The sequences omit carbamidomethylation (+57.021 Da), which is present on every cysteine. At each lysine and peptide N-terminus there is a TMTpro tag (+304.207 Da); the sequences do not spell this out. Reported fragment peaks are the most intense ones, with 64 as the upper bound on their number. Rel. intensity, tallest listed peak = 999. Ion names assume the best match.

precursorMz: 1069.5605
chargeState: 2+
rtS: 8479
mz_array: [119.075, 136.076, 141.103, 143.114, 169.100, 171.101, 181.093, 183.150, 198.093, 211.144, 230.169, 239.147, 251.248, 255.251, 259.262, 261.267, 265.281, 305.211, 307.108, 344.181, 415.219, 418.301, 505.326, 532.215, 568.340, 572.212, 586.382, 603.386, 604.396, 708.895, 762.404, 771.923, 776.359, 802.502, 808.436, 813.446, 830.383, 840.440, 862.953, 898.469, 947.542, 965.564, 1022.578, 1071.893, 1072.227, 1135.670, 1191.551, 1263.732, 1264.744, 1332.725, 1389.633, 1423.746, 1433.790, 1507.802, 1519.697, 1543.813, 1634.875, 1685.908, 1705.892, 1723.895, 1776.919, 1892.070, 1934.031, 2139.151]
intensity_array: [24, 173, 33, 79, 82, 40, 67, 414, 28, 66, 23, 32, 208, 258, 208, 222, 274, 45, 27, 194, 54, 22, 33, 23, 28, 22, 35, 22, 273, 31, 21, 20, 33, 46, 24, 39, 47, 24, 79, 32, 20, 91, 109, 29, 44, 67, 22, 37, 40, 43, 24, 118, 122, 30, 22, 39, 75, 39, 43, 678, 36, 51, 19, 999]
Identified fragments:
* 136.08 = imm. Y
* 344.18 = y3
* 415.22 = y4
* 418.30 = b1
* 505.33 = b2
* 586.38 = b3-H2O
* 604.40 = b3
* 802.50 = b5
* 947.54 = b6-H2O
* 965.56 = b6
* 1022.58 = b7
* 1135.67 = b8
* 1263.73 = b9
* 1264.74 = b9 13C
* 1423.75 = b10
* 1507.80 = b11-NH3
* 1634.88 = b12-H2O
* 1705.89 = b13-H2O
* 1723.90 = b13
* 1776.92 = b14-H2O
Call: LSVPTYGLQCTQAAPLD
Certainty: secure, 99%
Next best: none found
Chemical formula: C88[13C]7H153N21[15N]2O30S
Mass error: +0.7 ppm
Backbone bonds with an ion: 11 of 16
Protein: Fatty acid synthase (Fasn, G3GXD7)
Residues: 2256-2272
Protein's organism: Cricetulus griseus
Neutral mass: 2137.106 Da
Order not shown by the fragments: P4-T5, T11-A13, P15-D17

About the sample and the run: Organism(s): Cricetulus griseus. Recorded for this sample: run type: fraction series; strain: CHO-K1 GS; material: cells; extract: tryptic peptides, high pH reversed-phase fraction; fraction: fraction 3. Digested with trypsin. Instrument used: timsTOF Pro.